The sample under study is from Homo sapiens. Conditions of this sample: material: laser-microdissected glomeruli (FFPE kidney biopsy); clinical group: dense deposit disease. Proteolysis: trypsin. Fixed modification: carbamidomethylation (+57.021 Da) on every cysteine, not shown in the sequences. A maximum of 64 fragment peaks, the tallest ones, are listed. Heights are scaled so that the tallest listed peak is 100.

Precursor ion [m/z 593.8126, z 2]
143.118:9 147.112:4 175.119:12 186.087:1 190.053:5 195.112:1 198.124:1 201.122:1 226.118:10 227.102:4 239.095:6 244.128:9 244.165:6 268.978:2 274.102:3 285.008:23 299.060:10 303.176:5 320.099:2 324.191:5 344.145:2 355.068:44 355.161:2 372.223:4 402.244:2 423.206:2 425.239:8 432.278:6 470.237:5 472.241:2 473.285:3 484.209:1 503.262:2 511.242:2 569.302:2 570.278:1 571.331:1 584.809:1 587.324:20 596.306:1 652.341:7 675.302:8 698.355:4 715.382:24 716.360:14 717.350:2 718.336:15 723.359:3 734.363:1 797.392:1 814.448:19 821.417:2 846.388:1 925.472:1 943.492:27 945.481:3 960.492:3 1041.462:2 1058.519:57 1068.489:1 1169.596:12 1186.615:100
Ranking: {"KDEVQNAVQR": "almost certain, 99%"}
Mods: none; Bonds covered: 9 of 9; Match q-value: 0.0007; Protein: Collagen alpha-3(VI) chain (COL6A3, P12111); Measured neutral mass: 1185.611 Da; Order not fixed by the main ion series: none
What each peak is: y1 +R 175.119, y2 +Q 303.176, y3 +V 402.244, y4 +A 473.285, y5 +N 587.324, y6 +Q 715.382, y7 +V 814.448, y8 +E 943.492, y9 +D 1058.519, b2 +KD 244.128, b4 +EV 472.241, y6-NH3 698.355, b2-H2O 226.118, b2-NH3 227.102, b3-H2O 355.161, p-H2O^2 584.809, p 1186.615, DEV internal 344.145